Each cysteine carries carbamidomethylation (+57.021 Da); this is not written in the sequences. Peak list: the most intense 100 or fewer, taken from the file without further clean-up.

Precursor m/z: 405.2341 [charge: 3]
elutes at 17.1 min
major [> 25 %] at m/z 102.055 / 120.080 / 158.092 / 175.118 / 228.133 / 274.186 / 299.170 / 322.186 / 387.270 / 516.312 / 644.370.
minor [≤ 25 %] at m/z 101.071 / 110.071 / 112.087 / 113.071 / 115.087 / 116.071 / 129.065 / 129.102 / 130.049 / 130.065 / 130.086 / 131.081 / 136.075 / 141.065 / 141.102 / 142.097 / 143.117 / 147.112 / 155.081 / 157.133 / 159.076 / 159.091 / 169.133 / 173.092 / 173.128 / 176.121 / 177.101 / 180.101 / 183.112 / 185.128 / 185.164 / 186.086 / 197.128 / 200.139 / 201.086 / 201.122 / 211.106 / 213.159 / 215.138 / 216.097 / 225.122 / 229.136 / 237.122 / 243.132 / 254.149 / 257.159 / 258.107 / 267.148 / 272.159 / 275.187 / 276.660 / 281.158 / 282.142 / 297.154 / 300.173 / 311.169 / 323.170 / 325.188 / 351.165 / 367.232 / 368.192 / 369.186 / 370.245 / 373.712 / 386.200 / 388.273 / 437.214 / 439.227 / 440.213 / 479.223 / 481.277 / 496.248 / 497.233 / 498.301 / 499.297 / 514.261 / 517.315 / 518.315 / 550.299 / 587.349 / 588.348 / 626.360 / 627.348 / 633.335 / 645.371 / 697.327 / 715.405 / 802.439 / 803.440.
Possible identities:
1. LNALSAGAEIVR: 99%
Mods: none
Mass error: -1.8 ppm
Bonds covered: 10 of 11
Residues the ladder does not order: L1-N2
Peak identities: 175.118 (y1), 274.186 (y2), 387.270 (y3), 516.312 (y4), 587.349 (y5), 644.370 (y6), 715.405 (y7), 802.439 (y8), 228.133 (b2), 299.170 (b3), 627.348 (b7), 158.092 (y1-NH3), 257.159 (y2-NH3), 370.245 (y3-NH3), 498.301 (y4-H2O), 626.360 (y6-H2O), 211.106 (b2-NH3), 281.158 (b3-H2O), 282.142 (b3-NH3), 481.277 (b5-H2O), 200.139 (a2), 101.071 (int AG-CO), 129.065 (int AG), 131.081 (int SA-CO), 141.065 (int SA-H2O), 157.133 (int AL-CO), 159.076 (int SA), 173.092 (int AE-CO), 173.128 (int LS-CO), 183.112 (int LS-H2O), 185.128 (int AL), 185.164 (int IV-CO), 186.086 (int NA), 201.086 (int AE), 201.122 (int LS), 213.159 (int IV), 215.138 (int EI-CO), 216.097 (int SAG), 225.122 (int EI-H2O), 243.132 (int EI), 254.149 (int ALS-H2O), 258.107 (int GAE), 272.159 (int ALS), 386.200 (int NALS), 102.055 (imm(E)), 112.087 (imm(R-NH3)), 176.121 (y1 isotope), 229.136 (b2 isotope), 275.187 (y2 isotope), 300.173 (b3 isotope), 388.273 (y3 isotope), 517.315 (y4 isotope), 518.315 (y4 2nd isotope), 588.348 (y5 isotope), 645.371 (y6 isotope), 803.440 (y8 isotope)

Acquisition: Digestion of the proteins employed trypsin. Instrument used: Q Exactive HF. Fragmentation used: HCD.